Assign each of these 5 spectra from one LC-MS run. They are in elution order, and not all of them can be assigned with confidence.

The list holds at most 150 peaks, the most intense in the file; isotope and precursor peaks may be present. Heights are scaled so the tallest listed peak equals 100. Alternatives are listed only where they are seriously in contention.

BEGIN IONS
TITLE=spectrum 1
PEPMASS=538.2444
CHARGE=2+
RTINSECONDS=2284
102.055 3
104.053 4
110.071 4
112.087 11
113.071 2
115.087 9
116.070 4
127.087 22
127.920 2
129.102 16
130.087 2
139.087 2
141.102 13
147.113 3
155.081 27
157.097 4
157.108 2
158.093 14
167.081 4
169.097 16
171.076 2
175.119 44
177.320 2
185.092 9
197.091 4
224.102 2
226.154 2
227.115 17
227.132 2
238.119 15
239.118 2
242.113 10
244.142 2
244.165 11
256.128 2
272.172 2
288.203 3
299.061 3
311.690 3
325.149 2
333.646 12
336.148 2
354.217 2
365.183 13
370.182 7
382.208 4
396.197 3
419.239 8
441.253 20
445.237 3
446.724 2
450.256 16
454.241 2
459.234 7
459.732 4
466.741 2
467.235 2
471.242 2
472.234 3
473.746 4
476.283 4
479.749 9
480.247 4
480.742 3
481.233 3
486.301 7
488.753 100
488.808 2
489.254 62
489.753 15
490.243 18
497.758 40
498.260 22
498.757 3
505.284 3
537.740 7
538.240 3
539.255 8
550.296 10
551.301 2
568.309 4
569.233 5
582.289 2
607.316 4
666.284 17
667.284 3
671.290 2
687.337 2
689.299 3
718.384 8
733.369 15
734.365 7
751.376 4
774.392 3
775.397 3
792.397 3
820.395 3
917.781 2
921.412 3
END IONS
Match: GPSPAPASS[Phospho]PK
Certainty: high
Next best: GPSPAPAS[Phospho]SPK (very low)
The site of the modification is ambiguous.
Annotated peaks for the leading candidate: 155.081 -> b(2), 127.087 -> a(2), 666.284 -> y(6), 129.102 -> y(1)-H2O, 333.646 -> y(6)++, 244.165 -> y(2), 242.113 -> b(3), 569.233 -> y(5), 568.309 -> y(6)-H3PO4, 538.240 -> precursor++, 921.412 -> y(9), 147.113 -> y(1), 667.284 -> y(6) M+1, 130.087 -> y(1)-NH3, 226.154 -> y(2)-H2O, 224.102 -> b(3)-H2O

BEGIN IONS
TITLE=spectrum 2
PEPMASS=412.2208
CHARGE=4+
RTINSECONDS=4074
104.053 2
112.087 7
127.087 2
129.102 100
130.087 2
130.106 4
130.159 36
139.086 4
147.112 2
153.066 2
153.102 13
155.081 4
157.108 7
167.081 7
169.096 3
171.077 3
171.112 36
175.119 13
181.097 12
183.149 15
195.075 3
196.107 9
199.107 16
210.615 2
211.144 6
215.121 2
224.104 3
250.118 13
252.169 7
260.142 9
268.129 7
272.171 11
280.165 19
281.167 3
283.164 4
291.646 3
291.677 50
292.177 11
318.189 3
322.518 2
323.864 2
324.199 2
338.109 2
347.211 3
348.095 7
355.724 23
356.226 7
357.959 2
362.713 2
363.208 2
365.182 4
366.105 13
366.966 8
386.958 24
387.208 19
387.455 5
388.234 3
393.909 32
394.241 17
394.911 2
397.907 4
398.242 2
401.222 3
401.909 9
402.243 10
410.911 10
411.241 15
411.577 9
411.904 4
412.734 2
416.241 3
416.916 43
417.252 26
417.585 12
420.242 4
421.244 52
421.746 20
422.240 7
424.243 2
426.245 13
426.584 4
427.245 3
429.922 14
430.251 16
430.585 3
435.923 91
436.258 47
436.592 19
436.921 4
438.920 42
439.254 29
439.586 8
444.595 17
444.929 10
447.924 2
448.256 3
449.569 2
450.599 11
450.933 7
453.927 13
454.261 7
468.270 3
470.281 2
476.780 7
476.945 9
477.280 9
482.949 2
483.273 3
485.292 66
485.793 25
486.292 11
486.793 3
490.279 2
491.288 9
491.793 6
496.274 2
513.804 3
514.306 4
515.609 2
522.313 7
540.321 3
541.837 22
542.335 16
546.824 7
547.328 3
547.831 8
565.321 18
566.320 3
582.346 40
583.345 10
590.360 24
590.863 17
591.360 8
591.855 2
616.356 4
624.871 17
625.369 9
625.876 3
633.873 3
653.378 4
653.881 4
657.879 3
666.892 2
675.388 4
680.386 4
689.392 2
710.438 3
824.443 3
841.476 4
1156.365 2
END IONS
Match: TPTS[Phospho]PLKMKPGRPR
Certainty: moderate
Next best: T[Phospho]PTSPLKMKPGRPR (very low)
The site of the modification is ambiguous.
Annotated peaks for the leading candidate: 485.292 -> y(4), 421.244 -> y(7)++, 291.677 -> y(5)++, 582.346 -> y(5), 171.112 -> a(2), 393.909 -> y(10)+++, 386.958 -> y(13)++++, 590.360 -> y(10)++, 355.724 -> y(6)++, 541.837 -> y(9)++, 421.746 -> y(7)++ M+1, 387.208 -> y(13)++++ M+1, 565.321 -> y(5)-NH3, 624.871 -> y(11)-H3PO4++, 590.863 -> y(10)++ M+1, 394.241 -> y(10)+++ M+1, 199.107 -> b(2), 542.335 -> y(9)++ M+1, 366.105 -> int(PTS[Phospho]), 175.119 -> y(1), 181.097 -> b(2)-H2O, 486.292 -> y(4) M+1, 272.171 -> y(2), 292.177 -> y(5)++ M+1, 583.345 -> y(5) M+1, 625.369 -> y(11)-H3PO4++ M+1, 591.360 -> y(10)++ M+2, 356.226 -> y(6)++ M+1, 348.095 -> int(PTS[Phospho]-H2O), 476.780 -> y(8)-NH3++, 157.108 -> y(1)-H2O, 112.087 -> immonium R-NH3, 387.455 -> y(13)++++ M+2, 283.164 -> y(5)-NH3++, 675.388 -> y(12)-H3PO4++, 841.476 -> y(7), 468.270 -> y(4)-NH3, 566.320 -> y(5)-NH3 M+1, 710.438 -> y(6), 347.211 -> y(6)-NH3++, 625.876 -> y(11)-H3PO4++ M+2, 388.234 -> int(KMK), 515.609 -> y(13)+++, 323.864 -> y(8)+++, 470.281 -> int(PLKM), 449.569 -> y(11)+++, 324.199 -> y(8)+++ M+1, 104.053 -> immonium M

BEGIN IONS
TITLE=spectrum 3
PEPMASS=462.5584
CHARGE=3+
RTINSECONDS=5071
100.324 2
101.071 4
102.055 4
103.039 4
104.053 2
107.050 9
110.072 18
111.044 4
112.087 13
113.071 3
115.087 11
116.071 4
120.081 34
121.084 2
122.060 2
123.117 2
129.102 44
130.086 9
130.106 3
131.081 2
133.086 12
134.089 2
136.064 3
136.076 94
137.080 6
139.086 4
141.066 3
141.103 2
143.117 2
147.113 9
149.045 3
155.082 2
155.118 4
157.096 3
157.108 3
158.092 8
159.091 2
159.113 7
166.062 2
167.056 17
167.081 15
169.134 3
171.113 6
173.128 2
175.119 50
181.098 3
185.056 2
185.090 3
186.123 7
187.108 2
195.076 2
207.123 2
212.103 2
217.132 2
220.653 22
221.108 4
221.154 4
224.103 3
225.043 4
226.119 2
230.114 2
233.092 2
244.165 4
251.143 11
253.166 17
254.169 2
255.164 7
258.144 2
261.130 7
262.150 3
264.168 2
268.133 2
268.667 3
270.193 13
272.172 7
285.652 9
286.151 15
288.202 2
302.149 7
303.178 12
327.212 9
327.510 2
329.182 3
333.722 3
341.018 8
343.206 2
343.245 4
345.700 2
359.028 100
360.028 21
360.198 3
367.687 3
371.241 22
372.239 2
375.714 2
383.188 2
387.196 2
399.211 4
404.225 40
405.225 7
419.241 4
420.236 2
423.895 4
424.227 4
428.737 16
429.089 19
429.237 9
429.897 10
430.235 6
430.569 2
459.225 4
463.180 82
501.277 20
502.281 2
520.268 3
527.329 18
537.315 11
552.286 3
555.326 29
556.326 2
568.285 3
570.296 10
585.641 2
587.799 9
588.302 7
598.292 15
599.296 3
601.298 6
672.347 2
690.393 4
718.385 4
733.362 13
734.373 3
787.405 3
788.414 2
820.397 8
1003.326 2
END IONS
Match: IRTPSYS[Phospho]PTQR
Certainty: very high
Annotated peaks: 136.076 -> immonium Y, 175.119 -> y(1), 404.225 -> y(3), 555.326 -> b(5), 371.241 -> b(3), 501.277 -> y(4), 527.329 -> a(5), 253.166 -> b(2)-NH3, 286.151 -> y(2)-NH3, 167.081 -> int(PS-H2O), 112.087 -> immonium R-NH3, 733.362 -> y(6)-H3PO4, 270.193 -> b(2), 303.178 -> y(2), 251.143 -> y(4)++, 537.315 -> b(5)-H2O, 429.897 -> precursor-H3PO4+++, 570.296 -> y(5)-H3PO4, 587.799 -> y(10)-H3PO4++, 285.652 -> y(5)-H3PO4++, 158.092 -> y(1)-NH3, 820.397 -> y(7)-H3PO4, 405.225 -> y(3) M+1, 588.302 -> y(10)-H3PO4++ M+1, 186.123 -> b(3)++, 137.080 -> immonium Y M+1, 430.235 -> precursor-H3PO4+++ M+1, 690.393 -> a(6), 343.245 -> a(3), 101.071 -> immonium Q, 459.225 -> y(8)-H3PO4++, 718.385 -> b(6), 157.096 -> int(PS-CO), 787.405 -> b(7)-H3PO4, 185.090 -> int(PS), 157.108 -> y(1)-H2O, 212.103 -> int(TQ-H2O), 430.569 -> precursor-H3PO4+++ M+2, 502.281 -> y(4) M+1, 788.414 -> b(7)-H3PO4 M+1, 230.114 -> int(TQ), 387.196 -> y(3)-NH3, 556.326 -> b(5) M+1, 254.169 -> b(2)-NH3 M+1

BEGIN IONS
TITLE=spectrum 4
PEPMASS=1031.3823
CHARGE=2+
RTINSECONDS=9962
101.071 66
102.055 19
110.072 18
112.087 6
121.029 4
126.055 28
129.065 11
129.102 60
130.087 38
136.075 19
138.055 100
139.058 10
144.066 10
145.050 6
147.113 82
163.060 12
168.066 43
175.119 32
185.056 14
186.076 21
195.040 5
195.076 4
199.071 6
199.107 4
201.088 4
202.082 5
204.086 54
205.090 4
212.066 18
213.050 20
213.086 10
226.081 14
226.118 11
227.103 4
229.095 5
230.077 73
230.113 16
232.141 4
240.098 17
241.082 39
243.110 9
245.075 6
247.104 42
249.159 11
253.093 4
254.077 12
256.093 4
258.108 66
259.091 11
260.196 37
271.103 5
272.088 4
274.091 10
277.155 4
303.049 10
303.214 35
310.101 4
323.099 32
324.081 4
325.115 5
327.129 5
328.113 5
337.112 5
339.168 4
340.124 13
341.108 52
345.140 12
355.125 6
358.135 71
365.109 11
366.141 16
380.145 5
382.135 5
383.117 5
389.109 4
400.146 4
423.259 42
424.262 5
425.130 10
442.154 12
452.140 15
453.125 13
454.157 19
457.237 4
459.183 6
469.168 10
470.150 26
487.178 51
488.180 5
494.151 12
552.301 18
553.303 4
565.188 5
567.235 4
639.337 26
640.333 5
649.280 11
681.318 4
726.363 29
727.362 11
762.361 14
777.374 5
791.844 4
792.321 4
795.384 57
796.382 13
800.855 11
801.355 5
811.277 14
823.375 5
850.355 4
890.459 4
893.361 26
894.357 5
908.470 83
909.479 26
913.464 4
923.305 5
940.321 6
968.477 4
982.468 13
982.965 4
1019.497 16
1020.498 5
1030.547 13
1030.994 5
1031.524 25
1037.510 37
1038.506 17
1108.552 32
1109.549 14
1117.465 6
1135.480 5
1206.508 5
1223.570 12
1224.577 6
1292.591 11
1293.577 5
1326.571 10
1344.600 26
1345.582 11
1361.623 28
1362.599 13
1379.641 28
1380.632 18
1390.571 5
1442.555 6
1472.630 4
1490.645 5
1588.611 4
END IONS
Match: DNQESS[Phospho]DAELS[Phospho]SSEYIK
Certainty: moderate
Next best: DNQES[Phospho]SDAELS[Phospho]SSEYIK (very low)
The site of the modification is ambiguous.
Annotated peaks for the leading candidate: 908.470 -> y(8)-H3PO4, 147.113 -> y(1), 230.077 -> b(2), 358.135 -> b(3), 101.071 -> immonium Q, 258.108 -> int(QE), 129.102 -> y(1)-H2O, 795.384 -> y(7)-H3PO4, 341.108 -> b(3)-NH3, 487.178 -> b(4), 423.259 -> y(3), 130.087 -> y(1)-NH3, 260.196 -> y(2), 1037.510 -> y(9)-H3PO4, 1108.552 -> y(10)-H3PO4, 726.363 -> y(6), 470.150 -> b(4)-NH3, 639.337 -> y(5), 893.361 -> y(7), 909.479 -> y(8)-H3PO4 M+1, 213.050 -> b(2)-NH3, 102.055 -> immonium E, 136.075 -> immonium Y, 212.066 -> b(2)-H2O, 552.301 -> y(4), 240.098 -> int(QE-H2O), 1038.506 -> y(9)-H3PO4 M+1, 230.113 -> int(QE-CO), 1109.549 -> y(10)-H3PO4 M+1, 796.382 -> y(7)-H3PO4 M+1, 340.124 -> b(3)-H2O, 1223.570 -> y(11)-H3PO4, 345.140 -> int(QES), 727.362 -> y(6) M+1, 249.159 -> int(YI-CO), 469.168 -> b(4)-H2O, 243.110 -> int(NQ), 1224.577 -> y(11)-H3PO4 M+1, 459.183 -> a(4), 202.082 -> a(2), 1390.571 -> y(12)-H3PO4, 424.262 -> y(3) M+1, 488.180 -> b(4) M+1, 380.145 -> int(SEY), 327.129 -> int(QES-H2O), 894.357 -> y(7) M+1, 1135.480 -> y(9), 201.088 -> int(AE), 277.155 -> int(YI), 553.303 -> y(4) M+1

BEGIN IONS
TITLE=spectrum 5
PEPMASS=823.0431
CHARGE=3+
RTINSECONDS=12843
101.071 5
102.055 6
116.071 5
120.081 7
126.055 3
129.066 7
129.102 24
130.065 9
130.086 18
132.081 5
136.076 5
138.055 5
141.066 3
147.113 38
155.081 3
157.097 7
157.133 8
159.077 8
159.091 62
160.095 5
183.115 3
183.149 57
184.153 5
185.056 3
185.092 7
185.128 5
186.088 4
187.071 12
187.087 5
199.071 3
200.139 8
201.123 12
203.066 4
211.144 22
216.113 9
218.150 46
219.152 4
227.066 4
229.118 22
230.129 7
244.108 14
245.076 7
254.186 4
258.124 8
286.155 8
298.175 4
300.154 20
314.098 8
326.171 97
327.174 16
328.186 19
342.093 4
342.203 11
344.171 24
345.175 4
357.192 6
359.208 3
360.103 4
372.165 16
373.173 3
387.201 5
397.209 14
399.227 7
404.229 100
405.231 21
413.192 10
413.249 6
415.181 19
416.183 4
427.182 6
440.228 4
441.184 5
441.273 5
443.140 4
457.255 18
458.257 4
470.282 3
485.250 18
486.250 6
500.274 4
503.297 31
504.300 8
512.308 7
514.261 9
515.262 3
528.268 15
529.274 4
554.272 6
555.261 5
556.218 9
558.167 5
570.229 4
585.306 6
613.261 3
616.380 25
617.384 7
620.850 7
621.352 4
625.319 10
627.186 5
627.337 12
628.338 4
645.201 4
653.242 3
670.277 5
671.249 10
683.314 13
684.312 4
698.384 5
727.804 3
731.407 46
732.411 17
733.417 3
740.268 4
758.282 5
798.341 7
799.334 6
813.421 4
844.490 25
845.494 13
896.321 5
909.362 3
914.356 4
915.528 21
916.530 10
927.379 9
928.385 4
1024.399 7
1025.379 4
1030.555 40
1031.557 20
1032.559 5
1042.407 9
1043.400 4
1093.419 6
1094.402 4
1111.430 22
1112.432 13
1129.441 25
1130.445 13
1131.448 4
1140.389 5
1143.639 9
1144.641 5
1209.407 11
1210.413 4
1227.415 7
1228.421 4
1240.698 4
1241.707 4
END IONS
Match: GAGWLS[Phospho]EDEDSPLDALDLVWAK
Certainty: very high
Annotated peaks: 404.229 -> y(3), 326.171 -> int(PLD), 159.091 -> immonium W, 183.149 -> int(PL-CO), 731.407 -> y(6), 218.150 -> y(2), 1030.555 -> y(9), 147.113 -> y(1), 503.297 -> y(4), 616.380 -> y(5), 844.490 -> y(7), 1129.441 -> b(11)-H3PO4, 129.102 -> y(1)-H2O, 344.171 -> a(4), 229.118 -> int(LD), 211.144 -> int(PL), 915.528 -> y(8), 405.231 -> y(3) M+1, 1031.557 -> y(9) M+1, 300.154 -> int(LDA), 328.186 -> int(DLV), 415.181 -> int(DALD), 130.086 -> y(1)-NH3, 457.255 -> a(5), 485.250 -> b(5), 732.411 -> y(6) M+1, 372.165 -> b(4), 327.174 -> int(PLD) M+1, 397.209 -> int(PLDA), 244.108 -> int(GW), 1130.445 -> b(11)-H3PO4 M+1, 683.314 -> b(7)-H3PO4, 845.494 -> y(7) M+1, 201.123 -> y(2)-NH3, 187.071 -> int(DA), 1209.407 -> b(11)-H2O, 342.203 -> int(LDL), 916.530 -> y(8) M+1, 625.319 -> int(PLDALD), 216.113 -> int(GW-CO), 1143.639 -> y(10), 927.379 -> b(9)-H3PO4, 1042.407 -> b(10)-H3PO4, 504.300 -> y(4) M+1, 258.124 -> int(WA), 286.155 -> int(VW), 159.077 -> int(DA-CO), 157.133 -> int(AL-CO), 200.139 -> y(2)-H2O, 245.076 -> int(ED), 620.850 -> y(11)++, 798.341 -> b(8)-H3PO4, 185.092 -> int(SP), 1227.415 -> b(11), 617.384 -> y(5) M+1, 230.129 -> int(WA-CO), 157.097 -> int(SP-CO), 129.066 -> b(2), 554.272 -> b(6)-H3PO4, 102.055 -> immonium E, 357.192 -> int(GWL), 486.250 -> b(5) M+1, 896.321 -> b(8), 101.071 -> a(2), 441.273 -> int(LDLV), 1144.641 -> y(10) M+1, 387.201 -> y(3)-NH3, 160.095 -> immonium W M+1, 1032.559 -> y(9) M+2, 1140.389 -> b(10), 184.153 -> int(PL-CO) M+1, 185.128 -> int(AL), 1240.698 -> y(11), 1131.448 -> b(11)-H3PO4 M+2, 186.088 -> b(3), 342.093 -> int(DED-H2O), 1210.413 -> b(11)-H2O M+1, 345.175 -> a(4) M+1, 621.352 -> y(11)++ M+1, 227.066 -> int(ED-H2O), 1228.421 -> b(11) M+1, 219.152 -> y(2) M+1, 298.175 -> int(SPL), 360.103 -> int(DED), 928.385 -> b(9)-H3PO4 M+1, 458.257 -> a(5) M+1, 416.183 -> int(DALD) M+1, 203.066 -> int(DS), 684.312 -> b(7)-H3PO4 M+1, 1241.707 -> y(11) M+1, 733.417 -> y(6) M+2, 185.056 -> int(DS-H2O)

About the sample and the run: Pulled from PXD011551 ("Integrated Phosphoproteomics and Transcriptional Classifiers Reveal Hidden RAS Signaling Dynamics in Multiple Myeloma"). The biological material was derived from Homo sapiens. Sample conditions: health: multiple myeloma; strain: AMO-1; extract: phosphopeptide enrichment (Fe3+-IMAC). Proteolysis was carried out with trypsin. Mass spectrometer Q Exactive Plus, fragmentation HCD.